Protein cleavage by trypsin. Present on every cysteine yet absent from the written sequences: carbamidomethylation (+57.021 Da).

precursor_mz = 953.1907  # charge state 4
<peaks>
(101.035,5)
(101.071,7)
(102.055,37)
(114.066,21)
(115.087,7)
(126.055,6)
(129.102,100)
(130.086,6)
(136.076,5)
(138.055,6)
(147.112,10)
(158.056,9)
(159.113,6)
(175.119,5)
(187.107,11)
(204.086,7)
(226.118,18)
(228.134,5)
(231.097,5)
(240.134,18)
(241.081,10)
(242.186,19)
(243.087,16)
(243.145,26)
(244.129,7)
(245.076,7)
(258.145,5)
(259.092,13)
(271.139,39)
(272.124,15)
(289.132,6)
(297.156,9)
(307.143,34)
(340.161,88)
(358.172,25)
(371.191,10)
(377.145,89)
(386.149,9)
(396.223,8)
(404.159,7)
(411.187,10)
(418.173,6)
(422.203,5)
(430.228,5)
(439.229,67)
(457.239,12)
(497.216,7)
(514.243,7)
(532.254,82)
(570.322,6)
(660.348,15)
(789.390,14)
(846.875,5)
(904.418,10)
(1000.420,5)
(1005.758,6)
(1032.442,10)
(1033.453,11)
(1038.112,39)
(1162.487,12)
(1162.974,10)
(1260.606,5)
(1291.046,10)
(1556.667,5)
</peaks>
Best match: (+43.01)-GGLSVIKPPTDEQQQRPQEEEEEEEDEKPQCK
Conf.: high, 90%
Other possibilities: none found
Formula: C156H249N45O64S; Theoretical neutral mass: 3808.7334 Da; Mass error: +0.1 ppm; Share of listed intensity explained: 73%; Bonds covered: 15 of 31; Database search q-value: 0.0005; Residues whose order the peaks leave open: P9-E24, P29-Q30
Labelled peaks: {"b1": 101.035, "imm(Q)": 101.071, "imm(E)": 102.055, "y1-H2O": 129.102, "y1-NH3": 130.086, "y1": 147.112, "b2": 158.056, "int. SV-CO": 159.113, "int. SV": 187.107, "int. PQ": 226.118, "int. EE-CO": 231.097, "int. EK-H2O": 240.134, "int. EE-H2O": 241.081, "int. IK": 242.186, "a3": 243.145, "int. DE": 245.076, "int. EK": 258.145, "int. EE": 259.092, "b3": 271.139, "y2-H2O": 289.132, "y2": 307.143, "b4-H2O": 340.161, "b4": 358.172, "int. PQC": 386.149, "int. PPTD": 411.187, "y3-NH3": 418.173, "b5-H2O": 439.229, "b5": 457.239, "y4-H2O": 514.243, "y4": 532.254, "b6": 570.322, "y5": 660.348, "y6": 789.390, "y7": 904.418, "y24+++": 1005.758, "y8": 1033.453, "y25+++": 1038.112, "y25++": 1556.667}